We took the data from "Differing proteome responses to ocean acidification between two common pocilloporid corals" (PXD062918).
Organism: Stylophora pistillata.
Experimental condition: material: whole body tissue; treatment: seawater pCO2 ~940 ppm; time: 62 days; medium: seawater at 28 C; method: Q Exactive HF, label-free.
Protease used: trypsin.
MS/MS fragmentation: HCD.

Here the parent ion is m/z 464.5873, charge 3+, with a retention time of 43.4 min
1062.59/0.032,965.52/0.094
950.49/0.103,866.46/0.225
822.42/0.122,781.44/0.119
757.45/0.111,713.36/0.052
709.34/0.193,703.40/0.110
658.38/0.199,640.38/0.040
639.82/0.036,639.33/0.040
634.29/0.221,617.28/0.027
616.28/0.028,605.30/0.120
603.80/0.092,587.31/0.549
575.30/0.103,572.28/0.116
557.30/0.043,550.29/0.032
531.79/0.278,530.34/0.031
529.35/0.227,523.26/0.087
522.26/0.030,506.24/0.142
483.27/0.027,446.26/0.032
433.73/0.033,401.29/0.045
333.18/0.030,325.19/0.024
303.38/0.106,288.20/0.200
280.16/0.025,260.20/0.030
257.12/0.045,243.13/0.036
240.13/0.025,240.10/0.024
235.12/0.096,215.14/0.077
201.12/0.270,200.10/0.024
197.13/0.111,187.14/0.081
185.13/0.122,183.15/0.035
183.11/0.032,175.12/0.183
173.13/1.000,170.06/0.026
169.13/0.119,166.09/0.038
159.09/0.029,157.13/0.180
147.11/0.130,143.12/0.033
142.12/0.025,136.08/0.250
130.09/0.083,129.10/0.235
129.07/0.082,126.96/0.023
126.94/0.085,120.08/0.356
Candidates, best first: {"SLEPVYKELGEK": "almost certain, 99%"}
Error: +4.1 ppm
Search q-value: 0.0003
From protein: Protein disulfide-isomerase (PDIA3, A0A2B4RL32)
Position in protein: 397-408
Neutral mass: 1390.740 Da
Stretches of unproven order: S1-L2, K7-E8, G10-E11
Peak annotations:
- a2, 173.13
- y10-H2O(2+), 587.31
- y9(2+), 531.79
- b2, 201.12
- Y immonium, 136.08
- y1-H2O, 129.10
- y7, 866.46
- y1, 147.11
- int(PV-CO), 169.13
- int(PV), 197.13
- y6, 703.40
- y8, 965.52
- y1-NH3, 130.09
- int(LE-CO), 215.14
- y5-H2O, 557.30
- int(LE), 243.13
- y7(2+), 433.73
- b2-H2O, 183.11
- y9, 1062.59
- y4, 446.26
- y3, 333.18
- y8(2+), 483.27